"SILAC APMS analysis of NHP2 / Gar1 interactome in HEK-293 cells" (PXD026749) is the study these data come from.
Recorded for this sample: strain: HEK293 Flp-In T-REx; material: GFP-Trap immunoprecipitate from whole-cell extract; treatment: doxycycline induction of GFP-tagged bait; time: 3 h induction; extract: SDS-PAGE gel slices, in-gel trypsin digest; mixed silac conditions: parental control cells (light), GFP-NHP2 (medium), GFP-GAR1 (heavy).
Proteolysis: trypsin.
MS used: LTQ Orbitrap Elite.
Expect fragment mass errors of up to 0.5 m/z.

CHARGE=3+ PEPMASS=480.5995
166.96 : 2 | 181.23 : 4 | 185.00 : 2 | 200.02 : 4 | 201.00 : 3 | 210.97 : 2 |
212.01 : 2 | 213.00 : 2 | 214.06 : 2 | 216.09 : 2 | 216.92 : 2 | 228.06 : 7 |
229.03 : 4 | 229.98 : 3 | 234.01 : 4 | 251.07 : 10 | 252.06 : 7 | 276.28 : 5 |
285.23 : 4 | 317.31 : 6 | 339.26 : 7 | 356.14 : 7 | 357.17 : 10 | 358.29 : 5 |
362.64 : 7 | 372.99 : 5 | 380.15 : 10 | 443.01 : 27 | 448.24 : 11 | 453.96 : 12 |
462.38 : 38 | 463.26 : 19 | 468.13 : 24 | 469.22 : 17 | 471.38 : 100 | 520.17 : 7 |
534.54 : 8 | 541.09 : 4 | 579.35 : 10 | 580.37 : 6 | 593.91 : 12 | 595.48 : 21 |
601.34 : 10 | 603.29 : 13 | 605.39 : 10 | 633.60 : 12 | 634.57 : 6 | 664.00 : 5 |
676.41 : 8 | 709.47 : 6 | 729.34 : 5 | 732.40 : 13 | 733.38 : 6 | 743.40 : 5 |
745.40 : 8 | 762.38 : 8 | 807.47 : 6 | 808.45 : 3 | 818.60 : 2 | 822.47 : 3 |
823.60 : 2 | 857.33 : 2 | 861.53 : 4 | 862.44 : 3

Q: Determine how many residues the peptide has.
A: It contains 12 residues.

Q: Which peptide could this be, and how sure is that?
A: LHNTIVEINNHK[Label:13C(6)15N(2)] (99%)

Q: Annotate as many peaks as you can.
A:
251.07 → b2
443.01 → y11+++
448.24 → b4-H2O
520.17 → y4
579.35 → b5
595.48 → y10++
633.60 → y5
664.00 → y11++
762.38 → y6
807.47 → b7
808.45 → b7 isotope
861.53 → y7
862.44 → y7 isotope

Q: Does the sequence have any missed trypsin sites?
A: Zero.

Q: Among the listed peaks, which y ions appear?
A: y4, y5, y6, y7, y10 and y11.

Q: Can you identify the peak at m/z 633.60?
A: m/z 633.60 is identified as y5, representing the last 5 residues (INNHK), charge 1+.